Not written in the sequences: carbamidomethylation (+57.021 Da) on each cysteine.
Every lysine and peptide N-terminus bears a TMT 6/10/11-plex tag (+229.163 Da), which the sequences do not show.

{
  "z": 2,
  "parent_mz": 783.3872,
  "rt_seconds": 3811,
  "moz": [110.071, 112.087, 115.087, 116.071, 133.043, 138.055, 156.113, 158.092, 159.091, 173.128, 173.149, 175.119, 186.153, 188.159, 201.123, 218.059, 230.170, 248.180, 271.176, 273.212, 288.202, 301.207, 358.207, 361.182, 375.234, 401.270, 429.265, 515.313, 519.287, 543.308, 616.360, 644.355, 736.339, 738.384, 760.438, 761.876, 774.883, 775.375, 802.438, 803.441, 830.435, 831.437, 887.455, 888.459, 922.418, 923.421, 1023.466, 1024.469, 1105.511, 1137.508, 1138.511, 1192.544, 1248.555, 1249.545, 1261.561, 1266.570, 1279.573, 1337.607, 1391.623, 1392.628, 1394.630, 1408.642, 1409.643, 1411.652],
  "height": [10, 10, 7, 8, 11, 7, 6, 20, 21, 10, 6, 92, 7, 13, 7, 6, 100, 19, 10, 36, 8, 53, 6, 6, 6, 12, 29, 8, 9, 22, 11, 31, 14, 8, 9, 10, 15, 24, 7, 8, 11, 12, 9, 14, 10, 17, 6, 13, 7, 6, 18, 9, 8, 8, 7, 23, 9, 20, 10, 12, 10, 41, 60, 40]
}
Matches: {"AQNTWGCGSSLR": "confident, 99%"}
Monoisotopic mass: 1564.7619 Da
Mass error: -1.3 ppm
Explained intensity: 54%
Protein: Prelamin-A/C (Lmna, P48678)
Position in protein: 516-527
Peak annotations:
112.087: R-NH3 immonium
133.043: C(cam) immonium
158.092: y1-NH3
159.091: W immonium
173.128: SL-CO internal
175.119: y1
201.123: SL internal
218.059: GC internal
230.170: intact tag
271.176: y2-NH3
273.212: a1
288.202: y2
301.207: b1
358.207: y3-NH3
375.234: y3
401.270: a2
429.265: b2
515.313: a3
519.287: y5
543.308: b3
616.360: a4
644.355: b4
736.339: y7
802.438: a5
830.435: b5
887.455: b6
922.418: y8
1023.466: y9
1137.508: y10

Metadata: Sampled organism(s): Mus musculus. Recorded for this sample: material: primary lung fibroblasts; tmt channels: control, hypoosmotic, hyperosmotic, low temperature, high temperature (duplicates) mixed in one run. The protein sample was treated with trypsin for digestion. Spectra from Q Exactive, fragmentation method HCD.